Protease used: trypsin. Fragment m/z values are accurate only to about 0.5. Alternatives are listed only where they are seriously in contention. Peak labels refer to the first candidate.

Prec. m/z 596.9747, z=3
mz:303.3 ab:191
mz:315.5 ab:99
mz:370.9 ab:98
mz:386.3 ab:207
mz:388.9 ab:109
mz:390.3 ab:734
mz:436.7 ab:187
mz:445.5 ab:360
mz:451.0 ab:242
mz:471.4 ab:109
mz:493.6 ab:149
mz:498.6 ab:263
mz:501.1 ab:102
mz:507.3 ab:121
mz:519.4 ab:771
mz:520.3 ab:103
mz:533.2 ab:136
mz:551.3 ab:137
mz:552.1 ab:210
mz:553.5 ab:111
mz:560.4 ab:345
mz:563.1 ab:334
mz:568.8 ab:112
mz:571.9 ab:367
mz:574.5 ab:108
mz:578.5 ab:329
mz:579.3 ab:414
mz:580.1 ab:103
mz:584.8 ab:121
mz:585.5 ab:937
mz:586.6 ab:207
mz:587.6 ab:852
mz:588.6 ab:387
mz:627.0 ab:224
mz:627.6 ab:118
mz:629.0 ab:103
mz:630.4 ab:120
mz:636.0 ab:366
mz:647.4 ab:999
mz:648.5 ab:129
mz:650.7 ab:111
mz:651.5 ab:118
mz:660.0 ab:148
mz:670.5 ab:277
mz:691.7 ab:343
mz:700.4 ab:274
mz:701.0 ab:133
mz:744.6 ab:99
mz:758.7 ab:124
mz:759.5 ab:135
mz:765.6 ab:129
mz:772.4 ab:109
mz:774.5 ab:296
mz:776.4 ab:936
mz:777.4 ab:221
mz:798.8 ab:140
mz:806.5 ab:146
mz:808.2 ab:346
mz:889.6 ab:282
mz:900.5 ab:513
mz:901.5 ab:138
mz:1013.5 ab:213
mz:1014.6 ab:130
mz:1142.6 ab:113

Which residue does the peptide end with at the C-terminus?
Residue: arginine (R).

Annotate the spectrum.
- y2+, 303.3
- y3+, 390.3
- y4+, 519.4
- y5+, 647.4
- y6+, 776.4
- y6++, 388.9
- y7+, 889.6
- y7++, 445.5
- y9++, 560.4
- y11++, 660.0
- y13++, 774.5
- b4+, 471.4
- b6+, 670.5
- b7++, 386.3
- b8+, 900.5
- b8++, 451.0
- b9++, 507.3
- b10++, 571.9
- b11++, 636.0
- b12++, 700.4
- b14++, 808.2
- y5-NH3+, 630.4
- b10-H2O++, 563.1
- b11-H2O++, 627.0
- y4+ 13C, 520.3
- y5+ 13C, 648.5
- y6+ 13C, 777.4
- b8+ 13C, 901.5

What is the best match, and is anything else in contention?
IKTQAQTEIEQESQR, very strong, 99%